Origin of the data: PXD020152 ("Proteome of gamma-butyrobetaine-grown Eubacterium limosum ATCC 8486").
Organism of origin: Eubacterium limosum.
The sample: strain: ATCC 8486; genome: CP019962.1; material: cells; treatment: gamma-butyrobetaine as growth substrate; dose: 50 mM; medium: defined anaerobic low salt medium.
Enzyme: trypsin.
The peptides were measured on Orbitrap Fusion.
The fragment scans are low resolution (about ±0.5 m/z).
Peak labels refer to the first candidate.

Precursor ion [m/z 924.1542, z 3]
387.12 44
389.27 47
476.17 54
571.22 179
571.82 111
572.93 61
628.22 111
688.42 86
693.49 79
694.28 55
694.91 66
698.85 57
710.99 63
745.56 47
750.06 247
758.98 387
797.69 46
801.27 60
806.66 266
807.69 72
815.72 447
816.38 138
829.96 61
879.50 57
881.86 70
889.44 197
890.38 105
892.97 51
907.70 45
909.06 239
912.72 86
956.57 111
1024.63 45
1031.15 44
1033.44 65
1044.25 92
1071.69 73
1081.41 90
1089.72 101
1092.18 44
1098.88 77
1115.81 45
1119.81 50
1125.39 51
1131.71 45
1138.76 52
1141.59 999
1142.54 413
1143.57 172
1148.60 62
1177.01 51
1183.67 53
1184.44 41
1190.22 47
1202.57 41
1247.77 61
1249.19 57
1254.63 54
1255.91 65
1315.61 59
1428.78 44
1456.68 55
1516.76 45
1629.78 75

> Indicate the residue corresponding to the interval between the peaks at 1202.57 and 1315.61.
It works out to 113.04, which fits leucine or isoleucine (L/I) (residue mass 113.08).

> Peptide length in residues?
24 residues in total.

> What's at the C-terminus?
Lysine (K).

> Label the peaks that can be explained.
y4 476.17; y10^2 571.22; y11^2 628.22; y6 688.42; b13-H2O^2 750.06; b13^2 758.98; b14-H2O^2 806.66; b14^2 815.72; b8 956.57; b19-H2O^2 1089.72; b19^2 1098.88; y10 1141.59; y10 iso1 1142.54; b10 1202.57; y11 1254.63; b11 1315.61; b13 1516.76; b14 1629.78

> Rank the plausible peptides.
1) EKEELTLLDMLSNLPNEIIVAEEK - secure, 99%

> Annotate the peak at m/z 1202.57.
Identity of m/z 1202.57: b10 - the first 10 residues (EKEELTLLDM), charge 1+.

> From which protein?
Arginine--tRNA ligase (argS, A0ABT5USR9), residues 478 to 501.

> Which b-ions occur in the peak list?
b8, b10, b11, b13, b14 and b19.

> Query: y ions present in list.
y4, y6, y10 and y11.